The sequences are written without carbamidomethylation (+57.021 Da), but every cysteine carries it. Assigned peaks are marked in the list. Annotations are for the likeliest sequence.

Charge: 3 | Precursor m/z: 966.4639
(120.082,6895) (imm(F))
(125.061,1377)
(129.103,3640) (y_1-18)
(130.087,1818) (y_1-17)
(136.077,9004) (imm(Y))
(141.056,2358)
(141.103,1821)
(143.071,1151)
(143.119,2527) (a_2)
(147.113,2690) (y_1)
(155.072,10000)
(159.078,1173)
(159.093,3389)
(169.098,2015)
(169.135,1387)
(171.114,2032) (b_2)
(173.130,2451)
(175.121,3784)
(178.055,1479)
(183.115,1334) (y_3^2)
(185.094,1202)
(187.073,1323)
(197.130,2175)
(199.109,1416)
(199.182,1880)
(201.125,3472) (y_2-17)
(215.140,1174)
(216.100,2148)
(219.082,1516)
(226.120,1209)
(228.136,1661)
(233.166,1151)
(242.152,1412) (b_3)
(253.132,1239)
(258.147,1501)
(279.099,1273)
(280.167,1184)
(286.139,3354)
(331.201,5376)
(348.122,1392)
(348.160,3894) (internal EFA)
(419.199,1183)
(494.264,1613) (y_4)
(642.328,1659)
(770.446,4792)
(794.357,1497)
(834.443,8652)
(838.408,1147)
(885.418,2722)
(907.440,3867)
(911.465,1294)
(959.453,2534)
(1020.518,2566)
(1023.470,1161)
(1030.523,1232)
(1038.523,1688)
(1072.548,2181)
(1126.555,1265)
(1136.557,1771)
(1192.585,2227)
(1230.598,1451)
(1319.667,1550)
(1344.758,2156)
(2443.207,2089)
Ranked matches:
#1 AVAAVTEEEHKLYDDIDFDIEEFAK, probability 55%
#2 something unlisted, probability 45%
Neutral mass: 2896.370 Da

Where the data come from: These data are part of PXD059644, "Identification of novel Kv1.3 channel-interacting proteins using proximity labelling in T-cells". The origin of the sample is Homo sapiens. Conditions of this sample: strain: Jurkat clone E6-1; material: cells; medium: RPMI-1640 with 10% FBS. Digestion protease: trypsin. Acquisition instrument: Q Exactive. The software merged each recognised isotope cluster into one peak at charge 1.